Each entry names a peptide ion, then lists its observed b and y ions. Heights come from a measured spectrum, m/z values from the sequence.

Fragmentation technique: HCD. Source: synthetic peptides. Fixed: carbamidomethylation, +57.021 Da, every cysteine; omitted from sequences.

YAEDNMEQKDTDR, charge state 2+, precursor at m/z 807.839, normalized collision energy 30
175.119 519 y1
235.108 799 b2
290.146 83 y2
364.150 180 b3
391.194 617 y3
479.177 192 b4
506.221 517 y4
511.732 66 y8²⁺
568.754 523 y9²⁺
593.220 88 b5
626.267 539 y10²⁺
634.315 442 y5
690.788 999 y11²⁺
724.261 127 b6
726.307 746 y12²⁺
762.374 578 y6
853.303 83 b7
891.417 762 y7
981.362 48 b8
1022.457 451 y8
1109.457 25 b9
1136.500 450 y9
1224.484 178 b10
1251.527 391 y10
1325.531 17 b11
1380.570 315 y11
1440.558 131 b12
1451.607 23 y12

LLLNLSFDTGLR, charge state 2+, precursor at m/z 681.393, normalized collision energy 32
175.119 64 y1
227.175 772 b2
288.203 10 y2
340.259 88 b3
345.224 42 y3
354.687 3 y6²⁺
446.272 386 y4
454.302 129 b4
454.745 7 y8²⁺
511.767 5 y9²⁺
561.299 138 y5
567.386 44 b5
568.309 8 y10²⁺
624.851 2 y11²⁺
654.419 5 b6
708.367 320 y6
795.400 999 y7
801.487 3 b7
908.484 406 y8
1022.527 640 y9
1074.583 2 b10
1135.611 470 y10
1248.695 28 y11

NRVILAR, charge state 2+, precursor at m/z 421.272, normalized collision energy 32
175.119 999 y1
242.156 27 b4²⁺
246.156 128 y2
271.151 262 b2
298.698 25 b5²⁺
359.240 299 y3
364.250 111 y6²⁺
370.220 130 b3
472.324 662 y4
483.304 348 b4
571.393 802 y5
596.388 529 b5
667.425 468 b6

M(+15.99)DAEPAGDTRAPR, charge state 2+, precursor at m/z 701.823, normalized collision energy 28
263.070 80 b2
272.172 55 y2
334.107 63 b3
343.209 53 y3
463.149 126 b4
470.752 506 y9²⁺
570.791 999 y11²⁺
600.358 350 y5
688.261 39 b7
803.288 99 b8
940.496 109 y9

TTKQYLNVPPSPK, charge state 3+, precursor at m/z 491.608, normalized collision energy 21
147.113 26 y1
203.103 43 b2
244.166 25 y2
263.155 224 y5²⁺
368.205 46 b6²⁺
425.227 291 b7²⁺
428.250 78 y4
474.761 169 b8²⁺
525.303 999 y5
622.320 111 b5
624.372 101 y6
635.861 75 y11²⁺
686.385 39 y12²⁺
735.404 53 b6
738.414 218 y7
849.446 214 b7
948.515 42 b8

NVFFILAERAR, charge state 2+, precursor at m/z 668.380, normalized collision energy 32
175.119 366 y1
214.119 999 b2
246.156 140 y2
301.672 14 y5²⁺
358.214 58 y6²⁺
361.187 778 b3
402.257 297 y3
414.756 70 y7²⁺
488.290 153 y8²⁺
508.255 304 b4
531.300 78 y4
561.825 708 y9²⁺
602.337 248 y5
611.359 178 y10²⁺
621.340 116 b5
715.421 382 y6
734.424 33 b6
805.461 19 b7
828.505 250 y7
975.573 307 y8
1090.604 84 b9
1122.642 278 y9
1161.641 89 b10

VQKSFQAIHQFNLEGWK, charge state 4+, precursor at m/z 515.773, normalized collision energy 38
147.113 999 y1
228.134 439 b2
333.192 373 y2
356.229 30 b3
390.214 951 y3
443.261 93 b4
519.256 563 y4
579.788 343 y9²⁺
584.317 103 b10²⁺
632.340 271 y5
657.851 67 b11²⁺
671.849 60 y11²⁺
714.873 28 b12²⁺
718.388 31 b6
746.383 250 y6
789.425 66 b7
809.412 32 y13²⁺
852.928 28 y14²⁺
893.452 360 y7
902.509 69 b8
1021.510 250 y8
1039.568 27 b9
1158.569 237 y9
1271.653 36 y10
1342.690 29 y11

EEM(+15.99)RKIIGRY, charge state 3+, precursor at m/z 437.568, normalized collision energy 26
182.081 21 y1
254.648 23 y4²⁺
259.092 40 b2
311.190 104 y5²⁺
375.237 35 y6²⁺
395.204 391 y3
402.208 201 b6²⁺
453.288 71 y7²⁺
508.288 999 y4
526.805 309 y8²⁺
565.311 28 b9²⁺
591.327 131 y9²⁺
621.372 247 y5
690.324 117 b5
803.408 29 b6

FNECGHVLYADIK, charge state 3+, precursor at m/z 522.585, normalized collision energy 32
147.113 440 y1
260.197 999 y2
262.119 188 b2
373.140 50 b6²⁺
375.224 68 y3
391.161 57 b3
446.261 123 y4
479.771 62 y8²⁺
508.282 78 y9²⁺
560.748 9 b9²⁺
588.298 217 y10²⁺
609.324 244 y5
652.819 198 y11²⁺
709.840 387 y12²⁺
722.408 346 y6
745.272 74 b6
821.477 182 y7
844.341 35 b7
957.425 39 b8
958.536 35 y8
1015.557 89 y9
1175.588 38 y10
1306.552 9 b11

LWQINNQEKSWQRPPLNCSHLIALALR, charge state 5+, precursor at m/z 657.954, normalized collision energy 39
175.119 481 y1
288.203 56 y2
300.171 352 b2
359.240 103 y3
428.229 98 b3
453.798 93 y8²⁺
472.324 195 y4
543.361 686 y5
577.329 27 y10²⁺
577.666 18 y15³⁺
656.445 999 y6
711.390 127 y18³⁺
739.419 84 y13²⁺
754.088 59 y19³⁺
769.529 518 y7
778.386 47 b12²⁺
787.945 161 y14²⁺
797.102 34 y20³⁺
865.996 65 y15²⁺
906.588 101 y8
915.817 34 y23³⁺
930.025 83 y16²⁺
993.620 57 y9
1023.065 65 y17²⁺
1066.581 190 y18²⁺
1130.628 64 y19²⁺
1153.651 45 y10
1195.150 64 y20²⁺
1574.884 39 y14

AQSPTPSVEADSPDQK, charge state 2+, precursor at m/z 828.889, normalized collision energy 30
147.113 118 y1
200.103 448 b2
275.171 151 y2
287.135 338 b3
485.235 52 b5
487.251 166 y4
574.283 290 y5
586.775 638 y11²⁺
637.299 116 y12²⁺
685.825 220 y13²⁺
689.310 140 y6
729.341 356 y14²⁺
760.347 180 y7
889.390 251 y8
988.458 121 y9
1075.490 165 y10
1172.543 999 y11
1273.591 151 y12
1370.643 474 y13
1457.675 270 y14

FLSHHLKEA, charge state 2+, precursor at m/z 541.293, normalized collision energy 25
219.098 122 y2
261.160 240 b2
347.193 210 y3
348.192 101 b3
411.217 404 y7²⁺
432.248 430 b7²⁺
460.277 139 y4
496.769 999 b8²⁺
597.336 276 y5
622.310 123 b5
734.394 102 y6
735.394 384 b6
821.426 643 y7
863.489 310 b7

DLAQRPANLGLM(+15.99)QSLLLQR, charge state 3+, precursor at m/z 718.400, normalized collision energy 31
175.119 261 y1
229.118 313 b2
300.155 101 b3
303.178 313 y2
416.262 569 y3
428.214 31 b4
433.728 118 b8²⁺
490.270 158 b9²⁺
502.781 260 y8²⁺
518.780 490 b10²⁺
529.346 617 y4
559.324 51 y9²⁺
575.322 199 b11²⁺
584.315 393 b5
642.430 555 y5
644.376 46 y11²⁺
648.840 168 b12²⁺
681.368 33 b6
701.398 45 y12²⁺
712.869 55 b13²⁺
729.462 999 y6
752.405 137 b7
756.385 105 b14²⁺
785.443 56 y14²⁺
812.927 32 b15²⁺
857.520 997 y7
863.493 111 y15²⁺
866.448 427 b8
869.469 52 b16²⁺
927.523 174 y16²⁺
963.041 278 y17²⁺
979.532 261 b9
1004.556 464 y8
1036.553 752 b10
1117.640 66 y9
1149.637 504 b11
1174.661 141 y10
1296.673 91 b12

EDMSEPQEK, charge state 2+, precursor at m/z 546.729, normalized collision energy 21
147.113 44 y1
245.077 150 b2
276.155 46 y2
359.174 23 y6²⁺
376.117 47 b3
404.214 15 y3
424.695 118 y7²⁺
463.149 21 b4
482.208 10 y8²⁺
501.267 999 y4
592.192 33 b5
630.309 224 y5
689.245 2 b6
717.341 388 y6
817.303 5 b7
848.382 148 y7
946.346 9 b8
963.409 21 y8